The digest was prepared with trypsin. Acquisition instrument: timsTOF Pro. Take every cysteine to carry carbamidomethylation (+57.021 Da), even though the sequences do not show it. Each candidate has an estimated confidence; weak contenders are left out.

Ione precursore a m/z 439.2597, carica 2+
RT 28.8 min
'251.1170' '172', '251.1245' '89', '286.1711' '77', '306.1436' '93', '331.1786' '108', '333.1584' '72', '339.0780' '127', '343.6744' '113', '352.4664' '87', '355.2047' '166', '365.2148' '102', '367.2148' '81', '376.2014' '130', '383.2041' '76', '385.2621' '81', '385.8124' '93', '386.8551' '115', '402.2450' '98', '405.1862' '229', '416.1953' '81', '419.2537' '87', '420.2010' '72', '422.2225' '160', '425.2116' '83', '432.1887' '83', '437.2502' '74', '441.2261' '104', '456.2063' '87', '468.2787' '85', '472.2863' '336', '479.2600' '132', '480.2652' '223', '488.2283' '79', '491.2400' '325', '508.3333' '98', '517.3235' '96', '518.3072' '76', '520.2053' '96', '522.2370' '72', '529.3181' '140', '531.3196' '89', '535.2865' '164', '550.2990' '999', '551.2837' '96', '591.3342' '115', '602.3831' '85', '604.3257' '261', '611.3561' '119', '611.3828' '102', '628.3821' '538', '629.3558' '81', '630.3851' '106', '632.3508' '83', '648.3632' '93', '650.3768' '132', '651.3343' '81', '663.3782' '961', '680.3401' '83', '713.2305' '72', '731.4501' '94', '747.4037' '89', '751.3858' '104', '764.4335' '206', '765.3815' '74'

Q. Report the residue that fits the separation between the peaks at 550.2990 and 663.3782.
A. The step is 113.0792; leucine or isoleucine (L/I) has residue mass 113.0841 and matches it.

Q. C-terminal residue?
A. Lysine (K).

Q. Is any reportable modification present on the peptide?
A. Modifications to report: none.

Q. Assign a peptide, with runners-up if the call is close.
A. LTIAGGFAK - very high, 99%

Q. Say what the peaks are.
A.
365.2148 → y3+
479.2600 → y5+
550.2990 → y6+
663.3782 → y7+
764.4335 → y8+
747.4037 → y8-NH3+